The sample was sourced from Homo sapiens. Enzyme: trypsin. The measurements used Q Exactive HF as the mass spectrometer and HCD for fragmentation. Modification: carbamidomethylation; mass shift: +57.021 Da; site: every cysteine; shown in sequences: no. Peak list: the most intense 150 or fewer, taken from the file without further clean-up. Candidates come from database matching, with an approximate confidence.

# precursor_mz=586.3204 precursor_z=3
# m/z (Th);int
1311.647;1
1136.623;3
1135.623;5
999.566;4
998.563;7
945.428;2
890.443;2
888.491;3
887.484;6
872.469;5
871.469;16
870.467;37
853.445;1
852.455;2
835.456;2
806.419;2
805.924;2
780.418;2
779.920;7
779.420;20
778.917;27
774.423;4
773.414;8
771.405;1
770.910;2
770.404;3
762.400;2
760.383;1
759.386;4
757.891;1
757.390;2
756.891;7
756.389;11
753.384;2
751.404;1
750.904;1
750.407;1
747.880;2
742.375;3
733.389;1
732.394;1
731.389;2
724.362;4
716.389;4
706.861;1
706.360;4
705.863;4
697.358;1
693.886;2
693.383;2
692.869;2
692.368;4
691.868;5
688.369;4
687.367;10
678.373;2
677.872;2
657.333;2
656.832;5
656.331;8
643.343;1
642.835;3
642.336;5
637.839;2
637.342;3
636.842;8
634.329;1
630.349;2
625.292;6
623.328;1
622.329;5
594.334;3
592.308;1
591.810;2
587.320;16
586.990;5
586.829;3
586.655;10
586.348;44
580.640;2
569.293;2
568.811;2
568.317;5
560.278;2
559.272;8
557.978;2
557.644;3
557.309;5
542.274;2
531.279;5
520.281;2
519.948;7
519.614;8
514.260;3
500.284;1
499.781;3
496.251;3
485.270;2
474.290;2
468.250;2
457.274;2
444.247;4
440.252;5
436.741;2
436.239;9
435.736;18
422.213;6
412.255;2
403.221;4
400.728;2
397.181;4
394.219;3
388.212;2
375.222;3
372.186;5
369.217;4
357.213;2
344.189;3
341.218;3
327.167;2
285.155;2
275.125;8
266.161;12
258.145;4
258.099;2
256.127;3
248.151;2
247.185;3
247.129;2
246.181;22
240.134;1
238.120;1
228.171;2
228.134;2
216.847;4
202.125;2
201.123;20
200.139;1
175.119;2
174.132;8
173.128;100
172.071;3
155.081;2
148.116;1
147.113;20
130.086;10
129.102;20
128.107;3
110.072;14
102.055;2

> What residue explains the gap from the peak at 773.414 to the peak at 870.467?
The observed gap, 97.053, agrees with the residue mass of proline (P), 97.053.

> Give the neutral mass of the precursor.
A neutral mass of 1755.939 Da follows from (m/z − 1.00728) × 3.

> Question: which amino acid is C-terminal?
That is lysine (K).

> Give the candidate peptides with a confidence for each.
1) SLGNIHHKPGGGQVEVK (high)

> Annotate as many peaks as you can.
- 147.113: y1
- 246.181: y2
- 375.222: y3
- 474.290: y4
- 716.389: y7
- 773.414: y8
- 870.467: y9
- 435.736: y9^2
- 998.563: y10
- 499.781: y10^2
- 1135.623: y11
- 568.317: y11^2
- 636.842: y12^2
- 693.383: y13^2
- 750.407: y14^2
- 778.917: y15^2
- 519.614: y15^3
- 835.456: y16^2
- 557.309: y16^3
- 201.123: b2
- 258.145: b3
- 372.186: b4
- 485.270: b5
- 622.329: b6
- 759.386: b7
- 887.484: b8
- 444.247: b8^2
- 642.336: b13^2
- 691.868: b14^2
- 756.389: b15^2
- 805.924: b16^2
- 129.102: y1-H2O
- 130.086: y1-NH3
- 228.171: y2-H2O
- 357.213: y3-H2O
- 852.455: y9-H2O
- 853.445: y9-NH3
- 770.404: y15-NH3^2
- 240.134: b3-H2O
- 468.250: b5-NH3
- 569.293: b12-H2O^2
- 747.880: b15-NH3^2
- 173.128: a2
- 457.274: a5
- 594.334: a6
- 731.389: a7
- 580.640: parent-NH3^3
- 155.081: internal-PG
- 172.071: internal-GN
- 200.139: internal-NI-CO
- 228.134: internal-NI
- 247.129: internal-HH-CO
- 266.161: internal-HK
- 275.125: internal-HH
- 285.155: internal-LGN
- 388.212: internal-IHH
- 397.181: internal-PGGGQ
- 403.221: internal-HHK
- 422.213: internal-GNIH
- 496.251: internal-PGGGQV
- 102.055: immonium E
- 110.072: immonium H
- 148.116: y1 13C
- 174.132: a2 13C
- 202.125: b2 13C
- 247.185: y2 13C
- 436.239: y9^2 13C
- 436.741: y9^2 13C2
- 500.284: y10^2 13C
- 519.948: y15^3 13C
- 520.281: y15^3 13C2
- 557.644: y16^3 13C
- 557.978: y16^3 13C2
- 623.328: b6 13C
- 637.342: y12^2 13C
- 637.839: y12^2 13C2
- 642.835: b13^2 13C
- 692.368: b14^2 13C
- 692.869: b14^2 13C2
- 693.886: y13^2 13C
- 732.394: a7 13C
- 750.904: y14^2 13C
- 751.404: y14^2 13C2
- 756.891: b15^2 13C
- 757.390: b15^2 13C2
- 757.891: b15^2 13C3
- 760.383: b7 13C
- 770.910: y15-NH3^2 13C
- 771.405: y15-NH3^2 13C2
- 774.423: y8 13C
- 779.420: y15^2 13C
- 779.920: y15^2 13C2
- 780.418: y15^2 13C3
- 806.419: b16^2 13C
- 871.469: y9 13C
- 872.469: y9 13C2
- 888.491: b8 13C
- 999.566: y10 13C
- 1136.623: y11 13C